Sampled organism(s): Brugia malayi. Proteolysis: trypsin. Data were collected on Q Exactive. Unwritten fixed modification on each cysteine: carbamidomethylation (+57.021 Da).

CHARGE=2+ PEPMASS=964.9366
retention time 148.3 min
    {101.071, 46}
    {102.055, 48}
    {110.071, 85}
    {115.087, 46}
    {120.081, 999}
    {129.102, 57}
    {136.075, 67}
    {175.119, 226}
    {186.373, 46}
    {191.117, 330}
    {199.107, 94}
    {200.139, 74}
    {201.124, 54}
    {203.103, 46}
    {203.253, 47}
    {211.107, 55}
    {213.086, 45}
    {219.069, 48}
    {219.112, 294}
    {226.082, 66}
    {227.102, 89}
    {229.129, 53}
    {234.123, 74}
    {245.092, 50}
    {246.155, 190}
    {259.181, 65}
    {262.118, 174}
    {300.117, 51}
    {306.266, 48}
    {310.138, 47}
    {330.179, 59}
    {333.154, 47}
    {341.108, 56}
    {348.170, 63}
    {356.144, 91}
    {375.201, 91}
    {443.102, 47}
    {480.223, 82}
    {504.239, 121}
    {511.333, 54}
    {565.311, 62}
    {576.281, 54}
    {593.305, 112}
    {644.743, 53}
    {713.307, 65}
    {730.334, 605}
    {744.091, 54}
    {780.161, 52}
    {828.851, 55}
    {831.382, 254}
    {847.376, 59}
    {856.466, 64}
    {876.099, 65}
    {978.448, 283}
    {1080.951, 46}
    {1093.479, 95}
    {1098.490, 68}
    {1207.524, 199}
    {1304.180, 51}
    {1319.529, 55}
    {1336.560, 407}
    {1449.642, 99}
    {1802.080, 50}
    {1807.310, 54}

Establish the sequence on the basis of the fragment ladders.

With a charge of 2+, the precursor at m/z 964.9366 amounts to 1927.859 Da as a neutral molecule.

y series, reading in from the C-terminus, initial value water plus a proton (19.018):
y1 175.119: +156.101 = R
y2 246.155: +71.036 = A
y3 375.201: +129.046 = E
y4 504.239: +129.038 = E
y6 730.334: +226.095 = tentatively E + P, order unknown
y7 831.382: +101.048 = T
y8 978.448: +147.066 = F
y9 1093.479: +115.031 = D
y10 1207.524: +114.045 = N
y11 1336.560: +129.036 = E
y12 1449.642: +113.082 = L/I
Going from the last y ion to the whole peptide (MH+): 479.22 = a stretch that the mass alone does not identify

b ladder from the N-terminus, baseline proton = 1.007:
b2 219.112: +218.105 = tentatively A + F, order unknown
b4 480.223: +261.111 = tentatively F + N, order unknown
b5 593.305: +113.082 = L/I
b(n) 1098.490: +505.185 = a stretch that the mass alone does not identify

Combined: <gap 218.105><gap 261.111>LENDFT<gap 226.095>EEAR. These steps give only the mass of each gap. Mass does not tell L from I, so L stands for either.

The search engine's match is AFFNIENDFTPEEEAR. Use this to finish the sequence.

Gap 218.105 -> AF (218.106)
Gap 261.111 -> FN (261.111)
Gap 226.095 -> PE (226.095)
Total: 1927.859 Da calculated, 1927.859 Da from the precursor.

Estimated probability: 0.99
Annotated peaks: 175.119 y1 | 246.155 y2 | 375.201 y3 | 504.239 y4 | 730.334 y6 | 831.382 y7 | 978.448 y8 | 1093.479 y9 | 1207.524 y10 | 1336.560 y11 | 1449.642 y12 | 219.112 b2 | 480.223 b4 | 593.305 b5 | 1098.490 b9 | 229.129 y2-NH3 | 713.307 y6-NH3 | 1319.529 y11-NH3 | 847.376 y14-NH3^2 | 348.170 b3-H2O | 576.281 b5-NH3 | 191.117 a2 | 565.311 a5 | 199.107 int. TP | 227.102 int. PE | 234.123 int. FN-CO | 262.118 int. FN | 356.144 int. PEE | 102.055 Imm-E | 120.081 Imm-F